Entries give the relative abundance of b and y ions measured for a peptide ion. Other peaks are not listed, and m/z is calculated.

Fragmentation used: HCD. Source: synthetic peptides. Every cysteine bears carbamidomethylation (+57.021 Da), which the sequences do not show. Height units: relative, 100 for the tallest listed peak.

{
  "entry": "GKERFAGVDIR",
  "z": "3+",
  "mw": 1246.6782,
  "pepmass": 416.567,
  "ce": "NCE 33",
  "mass": [175.119, 186.124, 236.137, 288.203, 345.190, 373.701, 403.230, 423.235, 467.267, 471.267, 480.749, 502.298, 531.788, 559.320, 618.336, 630.357, 689.373, 746.394, 777.425],
  "y": [13, 4, 2, 100, 3, 2, 14, 1, 5, 3, 3, 3, 32, 14, 1, 4, 2, 7, 3],
  "assignment": ["y1", "b2", "b4++", "y2", "b6++", "b7++", "y3", "b8++", "y8++", "b4", "b9++", "y4", "y9++", "y5", "b5", "y6", "b6", "b7", "y7"]
}

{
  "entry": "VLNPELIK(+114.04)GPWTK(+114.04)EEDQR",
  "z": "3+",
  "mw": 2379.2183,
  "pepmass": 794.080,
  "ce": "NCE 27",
  "mass": [175.119, 213.160, 303.178, 327.203, 418.204, 510.241, 547.247, 553.298, 651.807, 676.290, 680.318, 801.387, 857.929, 914.471, 918.428, 978.992, 1019.475, 1027.519, 1084.540, 1302.607, 1359.629, 1601.767],
  "y": [5, 42, 33, 22, 7, 4, 6, 2, 6, 13, 18, 24, 21, 18, 14, 7, 17, 100, 23, 15, 34, 8],
  "assignment": ["y1", "b2", "y2", "b3", "y3", "y7++", "y4", "b5", "y9++", "y5", "y10++", "y11++", "y12++", "y13++", "y6", "y14++", "y7", "y15++", "y16++", "y9", "y10", "y11"]
}

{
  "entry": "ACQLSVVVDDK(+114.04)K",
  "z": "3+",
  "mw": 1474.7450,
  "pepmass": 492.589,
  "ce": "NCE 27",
  "mass": [147.113, 195.129, 232.075, 310.156, 359.690, 360.134, 389.251, 409.224, 473.218, 504.278, 560.250, 619.305, 622.846, 659.318, 718.373, 758.387, 817.441, 916.510, 1003.542],
  "y": [7, 2, 11, 1, 16, 11, 33, 8, 15, 18, 15, 90, 2, 23, 100, 12, 28, 3, 6],
  "assignment": ["y1", "y2++", "b2", "y4++", "y5++", "b3", "y2", "y6++", "b4", "y3", "b5", "y4", "y10++", "b6", "y5", "b7", "y6", "y7", "y8"]
}

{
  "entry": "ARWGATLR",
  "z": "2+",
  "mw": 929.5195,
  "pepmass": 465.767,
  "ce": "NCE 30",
  "mass": [175.119, 228.146, 288.203, 322.169, 352.198, 389.251, 414.225, 430.248, 460.288, 471.246, 517.309, 542.283, 643.331, 703.389, 756.415],
  "y": [93, 28, 4, 4, 5, 7, 3, 7, 10, 5, 50, 12, 43, 100, 34],
  "assignment": ["y1", "b2", "y2", "b6++", "y6++", "y3", "b3", "y7++", "y4", "b4", "y5", "b5", "b6", "y6", "b7"]
}

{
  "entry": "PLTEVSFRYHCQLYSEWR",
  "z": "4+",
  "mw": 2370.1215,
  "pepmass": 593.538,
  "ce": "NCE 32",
  "mass": [175.119, 211.144, 361.198, 410.880, 427.214, 441.234, 464.224, 465.756, 490.241, 491.243, 506.910, 544.605, 547.287, 571.258, 577.273, 615.817, 627.335, 644.305, 695.832, 721.002, 721.320, 740.336, 758.697, 759.862, 774.403, 816.404, 853.420, 872.904, 916.420, 930.504, 965.954, 1030.476, 1081.000, 1141.510],
  "y": [27, 37, 48, 4, 3, 6, 12, 3, 11, 4, 26, 10, 5, 7, 74, 13, 3, 8, 12, 47, 57, 100, 15, 22, 3, 12, 43, 6, 35, 5, 27, 22, 7, 7],
  "assignment": ["y1", "b2", "y2", "b10+++", "y6++", "b4", "b11+++", "b8++", "y3", "y7++", "b12+++", "b13+++", "b9++", "y8++", "y4", "b10++", "b6", "y14+++", "b11++", "y16+++", "y10++", "y5", "y17+++", "b12++", "b7", "b13++", "y6", "y12++", "y13++", "b8", "y14++", "y15++", "y16++", "y8"]
}

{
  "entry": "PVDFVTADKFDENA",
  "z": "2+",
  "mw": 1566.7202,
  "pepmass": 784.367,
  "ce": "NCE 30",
  "mass": [197.128, 204.098, 312.155, 333.140, 459.224, 558.292, 723.331, 838.358, 909.395, 1010.443, 1109.511, 1256.579, 1364.637, 1371.606],
  "y": [43, 18, 100, 5, 61, 24, 14, 17, 14, 57, 28, 10, 8, 29],
  "assignment": ["b2", "y2", "b3", "y3", "b4", "b5", "y6", "y7", "y8", "y9", "y10", "y11", "b12", "y12"]
}

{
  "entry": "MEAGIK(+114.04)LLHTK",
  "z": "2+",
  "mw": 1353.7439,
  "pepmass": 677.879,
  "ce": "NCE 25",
  "mass": [147.113, 248.160, 261.090, 332.127, 385.219, 389.149, 483.808, 498.303, 502.233, 512.319, 547.838, 604.826, 611.388, 612.359, 744.371, 853.525, 857.455, 966.609, 970.539, 1023.631, 1094.668, 1107.598, 1208.646, 1223.711],
  "y": [10, 24, 38, 22, 30, 15, 3, 20, 9, 16, 100, 6, 23, 25, 13, 56, 11, 11, 19, 36, 41, 21, 7, 6],
  "assignment": ["y1", "y2", "b2", "b3", "y3", "b4", "y7++", "y4", "b5", "y8++", "y9++", "b10++", "y5", "y10++", "b6", "y6", "b7", "y7", "b8", "y8", "y9", "b9", "b10", "y10"]
}

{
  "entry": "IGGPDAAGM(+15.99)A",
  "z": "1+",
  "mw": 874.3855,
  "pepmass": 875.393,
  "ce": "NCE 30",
  "mass": [294.112, 365.149, 436.186, 440.214, 511.251, 582.288, 639.310, 648.266, 705.287, 762.309, 786.345],
  "y": [15, 32, 34, 39, 64, 100, 29, 61, 85, 34, 27],
  "assignment": ["y3", "y4", "y5", "b5", "b6", "b7", "b8", "y7", "y8", "y9", "b9"]
}

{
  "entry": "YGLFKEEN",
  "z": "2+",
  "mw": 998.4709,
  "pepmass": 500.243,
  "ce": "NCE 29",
  "mass": [133.061, 221.092, 519.241, 666.309, 779.393, 836.415, 867.425],
  "y": [36, 73, 49, 86, 40, 100, 12],
  "assignment": ["y1", "b2", "y4", "y5", "y6", "y7", "b7"]
}

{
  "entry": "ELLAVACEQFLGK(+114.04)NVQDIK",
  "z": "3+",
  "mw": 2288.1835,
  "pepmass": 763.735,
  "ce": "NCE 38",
  "mass": [147.113, 243.134, 260.197, 356.218, 375.224, 427.255, 503.282, 564.822, 602.351, 716.394, 882.441, 958.532, 1015.553, 1128.637, 1275.706, 1403.764, 1532.807],
  "y": [29, 100, 39, 29, 22, 11, 26, 2, 18, 35, 3, 16, 67, 33, 21, 3, 5],
  "assignment": ["y1", "b2", "y2", "b3", "y3", "b4", "y4", "y9++", "y5", "y6", "y14++", "y7", "y8", "y9", "y10", "y11", "y12"]
}

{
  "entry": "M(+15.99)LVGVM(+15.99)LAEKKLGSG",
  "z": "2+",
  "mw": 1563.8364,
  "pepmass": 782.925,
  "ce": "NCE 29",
  "mass": [163.071, 220.093, 261.127, 333.177, 360.195, 417.217, 461.272, 516.285, 525.287, 574.821, 589.367, 603.332, 616.841, 652.866, 663.320, 673.383, 701.893, 709.408, 718.409, 745.409, 776.404, 789.446, 847.442, 902.531, 976.484, 1049.566, 1148.634, 1205.656, 1232.674, 1304.724],
  "y": [5, 2, 79, 7, 100, 23, 23, 16, 9, 5, 28, 26, 9, 56, 7, 21, 9, 7, 16, 7, 2, 28, 5, 16, 5, 28, 7, 49, 5, 16],
  "assignment": ["y2", "y3", "b2", "y4", "b3", "b4", "y5", "b5", "y10++", "y11++", "y6", "y12++", "b11++", "y13++", "b6", "b12++", "b13++", "y14++", "y7", "b14++", "b7", "y8", "b8", "y9", "b9", "y10", "y11", "y12", "b11", "y13"]
}

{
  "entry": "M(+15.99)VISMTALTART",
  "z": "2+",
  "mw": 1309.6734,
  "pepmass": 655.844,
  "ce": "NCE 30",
  "mass": [120.066, 247.111, 276.167, 347.204, 360.195, 447.227, 448.251, 561.336, 632.373, 733.420, 864.461, 951.493, 1064.577, 1163.645],
  "y": [9, 60, 4, 6, 59, 6, 13, 12, 18, 35, 24, 100, 69, 4],
  "assignment": ["y1", "b2", "y2", "y3", "b3", "b4", "y4", "y5", "y6", "y7", "y8", "y9", "y10", "y11"]
}

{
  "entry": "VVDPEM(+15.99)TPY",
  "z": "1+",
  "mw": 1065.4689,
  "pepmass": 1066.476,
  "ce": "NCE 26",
  "mass": [279.134, 314.171, 380.182, 527.217, 540.266, 687.302, 753.312, 788.349, 868.339, 885.402],
  "y": [16, 4, 7, 7, 8, 27, 78, 100, 17, 2],
  "assignment": ["y2", "b3", "y3", "y4", "b5", "b6", "y6", "b7", "y7", "b8"]
}